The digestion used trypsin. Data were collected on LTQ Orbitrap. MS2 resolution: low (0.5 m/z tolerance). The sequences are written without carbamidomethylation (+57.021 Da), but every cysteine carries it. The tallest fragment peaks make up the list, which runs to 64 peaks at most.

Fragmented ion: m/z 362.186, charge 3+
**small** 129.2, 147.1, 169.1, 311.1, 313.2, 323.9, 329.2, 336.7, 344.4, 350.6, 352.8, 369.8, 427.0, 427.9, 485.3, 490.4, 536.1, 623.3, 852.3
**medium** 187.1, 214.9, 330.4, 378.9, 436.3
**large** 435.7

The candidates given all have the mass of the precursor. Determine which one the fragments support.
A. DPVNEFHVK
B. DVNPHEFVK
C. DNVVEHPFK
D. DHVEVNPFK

B, that is, DVNPHEFVK. b and y ion matches: 4 for A, 7 for B, 5 for C and 2 for D.

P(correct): 99%
Assignments:
| m/z | ion |
|---|---|
| 187.1 | a_2 |
| 311.1 | b_3-H2O |
| 329.2 | b_3 |
| 330.4 | y_5²⁺ |
| 378.9 | y_6²⁺ |
| 435.7 | y_7²⁺ |